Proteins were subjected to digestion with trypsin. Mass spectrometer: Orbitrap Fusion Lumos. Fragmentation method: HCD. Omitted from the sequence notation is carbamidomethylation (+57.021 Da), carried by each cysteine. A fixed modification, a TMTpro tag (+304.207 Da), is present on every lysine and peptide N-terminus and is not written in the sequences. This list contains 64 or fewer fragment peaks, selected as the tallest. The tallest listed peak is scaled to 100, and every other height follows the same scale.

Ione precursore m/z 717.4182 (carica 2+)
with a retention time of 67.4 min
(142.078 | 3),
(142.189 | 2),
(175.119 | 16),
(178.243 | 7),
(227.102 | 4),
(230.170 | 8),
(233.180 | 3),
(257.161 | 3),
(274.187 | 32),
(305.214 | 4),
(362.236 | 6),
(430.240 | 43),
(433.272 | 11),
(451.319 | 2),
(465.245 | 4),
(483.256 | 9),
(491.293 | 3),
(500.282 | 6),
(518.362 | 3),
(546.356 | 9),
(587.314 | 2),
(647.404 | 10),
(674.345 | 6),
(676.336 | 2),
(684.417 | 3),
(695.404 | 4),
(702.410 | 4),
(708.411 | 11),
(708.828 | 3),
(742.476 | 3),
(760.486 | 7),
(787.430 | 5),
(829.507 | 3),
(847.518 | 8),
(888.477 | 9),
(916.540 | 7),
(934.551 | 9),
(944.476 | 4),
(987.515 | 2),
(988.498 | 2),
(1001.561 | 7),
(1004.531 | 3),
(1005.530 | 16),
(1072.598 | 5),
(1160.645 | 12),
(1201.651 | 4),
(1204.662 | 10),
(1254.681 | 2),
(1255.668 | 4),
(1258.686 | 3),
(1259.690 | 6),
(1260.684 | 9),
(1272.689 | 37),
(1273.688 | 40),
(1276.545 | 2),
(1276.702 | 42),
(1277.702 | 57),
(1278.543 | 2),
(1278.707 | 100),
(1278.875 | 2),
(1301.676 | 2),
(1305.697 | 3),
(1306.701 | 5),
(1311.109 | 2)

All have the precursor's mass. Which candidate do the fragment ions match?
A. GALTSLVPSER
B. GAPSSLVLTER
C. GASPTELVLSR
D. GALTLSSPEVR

(D)
Ion matches (b and y): 11 for A, 6 for B, 5 for C and 17 for D.

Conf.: near certain, 99%
Explained peaks:
mz,ion
175.12,y_1
257.16,y_2-17
274.19,y_2
305.21,whole tag
362.24,b_1
433.27,b_2
483.26,y_4-17
500.28,y_4
518.36,a_3
546.36,b_3
587.31,y_5
647.40,b_4
674.35,y_6
708.41,precursor-18^2
742.48,b_5-18
760.49,b_5
787.43,y_7
829.51,b_6-18
847.52,b_6
888.48,y_8
916.54,b_7-18
934.55,b_7
1001.56,y_9
1072.60,y_10
1160.65,b_9